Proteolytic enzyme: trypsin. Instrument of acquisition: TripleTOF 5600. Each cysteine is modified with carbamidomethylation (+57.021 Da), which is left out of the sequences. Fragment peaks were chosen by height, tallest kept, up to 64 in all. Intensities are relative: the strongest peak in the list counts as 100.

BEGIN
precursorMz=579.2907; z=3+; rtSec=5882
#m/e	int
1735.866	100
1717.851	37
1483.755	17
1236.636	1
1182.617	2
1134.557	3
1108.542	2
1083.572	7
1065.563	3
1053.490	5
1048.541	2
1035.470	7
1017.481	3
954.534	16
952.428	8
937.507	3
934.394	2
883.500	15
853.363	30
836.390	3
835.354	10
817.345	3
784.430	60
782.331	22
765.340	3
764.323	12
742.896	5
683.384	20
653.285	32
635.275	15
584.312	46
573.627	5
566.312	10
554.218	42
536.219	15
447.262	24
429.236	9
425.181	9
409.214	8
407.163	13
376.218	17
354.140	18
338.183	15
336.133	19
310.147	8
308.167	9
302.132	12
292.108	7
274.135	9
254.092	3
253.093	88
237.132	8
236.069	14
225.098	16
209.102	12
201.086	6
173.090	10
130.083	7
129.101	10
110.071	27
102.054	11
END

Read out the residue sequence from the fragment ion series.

At charge 3+, a precursor m/z of 579.2907 gives a neutral mass of 1734.850 Da.

y series | from C-terminus | start H2O + H+ (19.018):
y ion 376.218: +357.200 = unidentified residues
y ion 447.262: +71.044 = A
y ion 584.312: +137.050 = H
y ion 683.384: +99.072 = V
y ion 784.430: +101.046 = T
y ion 883.500: +99.070 = V
y ion 954.534: +71.034 = A
y ion 1083.572: +129.038 = E
y ion 1483.755: +400.183 = unidentified residues
Final y -> MH+: 252.10 = possibly D + H (order not shown)

b-ion ladder, read starting at the N-terminus, from a single proton (1.007):
b2 253.093: +252.086 = possibly D + H (order not shown)
b3 354.140: +101.047 = T
b4 425.181: +71.041 = A
b5 554.218: +129.037 = E
b6 653.285: +99.067 = V
b7 782.331: +129.046 = E
b8 853.363: +71.032 = A
b9 952.428: +99.065 = V
b10 1053.490: +101.062 = T

These singly charged ions give only part of the sequence: <252.086>TAEVEAVTVHA<357.200>.

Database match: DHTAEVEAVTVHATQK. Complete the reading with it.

252.086 = DH (calculated 252.086)
357.200 = TQK (calculated 357.201)
The whole peptide comes to 1734.854 Da, against 1734.850 measured.

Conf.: 99%
Fragment annotation:
m/z 1735.866: precursor
m/z 253.093: b2
m/z 784.430: y7
m/z 584.312: y5
m/z 554.218: b5
m/z 653.285: b6
m/z 853.363: b8
m/z 110.071: imm H
m/z 447.262: y4
m/z 782.331: b7
m/z 683.384: y6
m/z 336.133: b3-H2O
m/z 354.140: b3
m/z 1483.755: y14
m/z 376.218: y3
m/z 954.534: y9
m/z 225.098: a2
m/z 635.275: b6-H2O
m/z 338.183: int TVH
m/z 536.219: b5-H2O
m/z 883.500: y8
m/z 407.163: b4-H2O
m/z 209.102: int HA
m/z 764.323: b7-H2O
m/z 302.132: int TAE
m/z 102.054: imm E
m/z 835.354: b8-H2O
m/z 566.312: y5-H2O
m/z 173.090: int TA
m/z 129.101: y1-H2O
m/z 425.181: b4
m/z 952.428: b9
m/z 237.132: int VH
m/z 1083.572: y10
m/z 1035.470: b10-H2O
m/z 201.086: int AE
m/z 1053.490: b10
m/z 573.627: precursor-NH3 3+
m/z 1065.563: y10-H2O
m/z 937.507: y9-NH3
m/z 1134.557: b11-H2O